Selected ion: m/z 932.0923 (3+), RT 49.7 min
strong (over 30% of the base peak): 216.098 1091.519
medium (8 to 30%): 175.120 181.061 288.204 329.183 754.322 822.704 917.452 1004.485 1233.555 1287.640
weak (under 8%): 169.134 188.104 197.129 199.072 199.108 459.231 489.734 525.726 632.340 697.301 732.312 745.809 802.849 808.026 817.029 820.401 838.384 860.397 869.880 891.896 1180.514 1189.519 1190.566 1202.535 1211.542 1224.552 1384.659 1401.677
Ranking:
* SQLPTLEQDGGTQNPVSSPGMSQELR with a calcium ion in place of two protons (+37.947 Da) (unlocalised), probability 0.40
* something else, probability 0.60
Observed mass: 2793.255 Da
Explained peaks:
y1	175.120
y2	288.204
y5	632.340
y7	820.401
y8	917.452
y8(2+)	459.231
y9	1004.485
y10	1091.519
y12	1287.640
y13	1401.677
y23(2+)	1233.555
y23(3+)	822.704
y24(3+)	860.397
b2	216.098
b3	329.183
y13-NH3	1384.659
y23-H2O(2+)	1224.552
b2-NH3	199.072
a2	188.104
internal PV-CO	169.134
internal PV	197.129
internal PT	199.108

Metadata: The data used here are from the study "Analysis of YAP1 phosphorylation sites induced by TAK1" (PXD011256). Source organism: Homo sapiens. Sample details: strain: HEK293T; material: cells; genotype: Flag-YAP with HA-TAK1 overexpression; extract: anti-Flag immunoprecipitate (YAP). The protease here was trypsin. Spectra from LTQ Orbitrap Elite, fragmentation method HCD.